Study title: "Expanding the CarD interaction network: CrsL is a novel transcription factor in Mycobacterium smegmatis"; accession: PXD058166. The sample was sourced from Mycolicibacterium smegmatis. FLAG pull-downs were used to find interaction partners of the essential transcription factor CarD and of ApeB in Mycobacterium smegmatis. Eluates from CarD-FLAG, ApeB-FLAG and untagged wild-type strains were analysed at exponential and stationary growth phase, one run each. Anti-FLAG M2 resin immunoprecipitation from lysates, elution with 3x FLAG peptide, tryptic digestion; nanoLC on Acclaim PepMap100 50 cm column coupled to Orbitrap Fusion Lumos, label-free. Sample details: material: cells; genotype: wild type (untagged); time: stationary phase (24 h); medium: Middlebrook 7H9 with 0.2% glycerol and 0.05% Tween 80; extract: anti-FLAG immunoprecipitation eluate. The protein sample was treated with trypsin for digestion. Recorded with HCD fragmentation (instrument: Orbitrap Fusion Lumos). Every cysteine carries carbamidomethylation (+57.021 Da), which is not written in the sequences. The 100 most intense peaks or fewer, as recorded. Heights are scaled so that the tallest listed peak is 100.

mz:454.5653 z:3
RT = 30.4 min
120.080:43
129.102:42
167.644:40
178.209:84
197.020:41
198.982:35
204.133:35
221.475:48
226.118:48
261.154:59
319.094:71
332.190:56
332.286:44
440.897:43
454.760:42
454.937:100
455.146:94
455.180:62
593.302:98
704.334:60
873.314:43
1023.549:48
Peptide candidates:
- IGDAGGLGQNFAGGK | 90%
Modifications: none; Monoisotopic mass: 1360.6735 Da; Neutral mass: 1360.674 Da; Residues whose order the peaks leave open: I1-Q9, N10-F11, G14-K15
Peak identities: 120.080 -> imm(F), 129.102 -> y1-H2O+, 204.133 -> y2+, 261.154 -> y3+, 332.190 -> y4+, 593.302 -> y6+, 704.334 -> y7-NH3+